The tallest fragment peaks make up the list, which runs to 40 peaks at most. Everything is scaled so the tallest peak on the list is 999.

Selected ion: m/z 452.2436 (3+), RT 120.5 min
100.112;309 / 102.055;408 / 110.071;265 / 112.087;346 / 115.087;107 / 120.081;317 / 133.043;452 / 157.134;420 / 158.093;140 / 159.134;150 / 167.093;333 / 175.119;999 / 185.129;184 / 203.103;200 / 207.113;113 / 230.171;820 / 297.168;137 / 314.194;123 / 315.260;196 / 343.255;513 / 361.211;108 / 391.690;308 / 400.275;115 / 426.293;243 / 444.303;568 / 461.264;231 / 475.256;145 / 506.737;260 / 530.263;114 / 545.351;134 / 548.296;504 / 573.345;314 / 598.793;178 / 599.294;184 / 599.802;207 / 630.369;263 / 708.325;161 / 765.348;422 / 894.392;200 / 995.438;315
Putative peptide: (tmt)-LTEGC(cam)SFRR (confidence 99%)
Modified residues: a TMT 6/10/11-plex tag on the N-terminus and carbamidomethylation on C5
Molecular formula: C54[13C]4H96N17[15N]O17S
Calculated mass: 1353.7026 Da
Stretches of unproven order: C5-R8
Peak labels:
ion	m/z
y1	175.119
tag ion	230.171
b2	444.303
b1	343.255
y4-NH3	548.296
C(cam) immonium	133.043
y6-NH3	765.348
E immonium	102.055
R-NH3 immonium	112.087
F immonium	120.081
y8-NH3	995.438
b3	573.345
y6++	391.690
b4	630.369
y8++	506.737
b2-H2O	426.293
y3-NH3	461.264
y7-NH3	894.392
a1	315.260
y5-NH3	708.325
y1-NH3	158.093
a3	545.351
y2-NH3	314.194

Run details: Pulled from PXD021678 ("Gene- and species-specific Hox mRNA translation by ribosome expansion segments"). The sample was sourced from Mus musculus. The sample: strain: C3H/10T1/2; material: cell lysate; extract: 4xS1m aptamer RNA pulldown, RNase A eluate. Enzyme: trypsin. How were the spectra acquired? On LTQ Orbitrap Elite, using HCD.